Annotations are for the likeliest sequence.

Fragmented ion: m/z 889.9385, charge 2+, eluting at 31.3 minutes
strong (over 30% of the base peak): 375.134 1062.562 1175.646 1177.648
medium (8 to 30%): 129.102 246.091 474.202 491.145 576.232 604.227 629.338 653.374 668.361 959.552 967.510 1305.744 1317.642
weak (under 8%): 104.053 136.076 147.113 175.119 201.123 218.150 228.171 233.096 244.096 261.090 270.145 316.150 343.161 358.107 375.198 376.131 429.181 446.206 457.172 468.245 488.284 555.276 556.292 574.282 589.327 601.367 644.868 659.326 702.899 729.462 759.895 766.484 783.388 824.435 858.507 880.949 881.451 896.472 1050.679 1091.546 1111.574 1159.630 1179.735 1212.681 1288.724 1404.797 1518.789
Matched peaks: y1 +R (175.119), y3 +AE (375.198), y4 +I (488.284), y5 +I (601.367), y6 +K (729.462), y7 +E (858.507), y8 +T (959.552), y9 +C (1062.562), y10 +I (1175.646), y11 +I (1288.724), y11++ (644.868), y13 +DD (1518.789), y13++ (759.895), b2 +ME (261.090), b4 +DD (491.145), b5 +I (604.227), b3-H2O (358.107), a2 (233.096), a5 (576.232), M immonium (104.053)
Possible peptides:
1. MEDDIICTEKIIAER [99%]
Theoretical neutral mass: 1777.8590 Da; Matched intensity: 30%; Bond coverage: 11 of 14; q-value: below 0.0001; Source protein: PUR-alpha/beta/gamma DNA/RNA-binding (Amuc_2038, B2UP77); Location: 1-15; Taxon: Akkermansia muciniphila; Observed mass: 1777.862 Da; Residues the ladder does not order: M1-E2, A13-E14
Probable second peptide in the scan: MNEVKPIALDLSSYAK [z=2] - y1 (147.113), y2 (218.150), b2 (246.091), b3 (375.134), y4 (468.245), b4 (474.202), y5 (555.276), y6 (668.361), y7 (783.388), y8 (896.472), y9 (967.510), y11 (1177.648), y12 (1305.744)

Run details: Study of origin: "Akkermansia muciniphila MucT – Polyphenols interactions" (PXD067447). This sample is of Akkermansia muciniphila ATCC BAA-835 origin. The sample: strain: MucT (ATCC BAA-835); material: cells; medium: basal medium; treatment: vehicle control; time: 21 h. Proteolysis was carried out with trypsin. Tandem mass spectra were obtained on Orbitrap Exploris 480 by means of HCD fragmentation.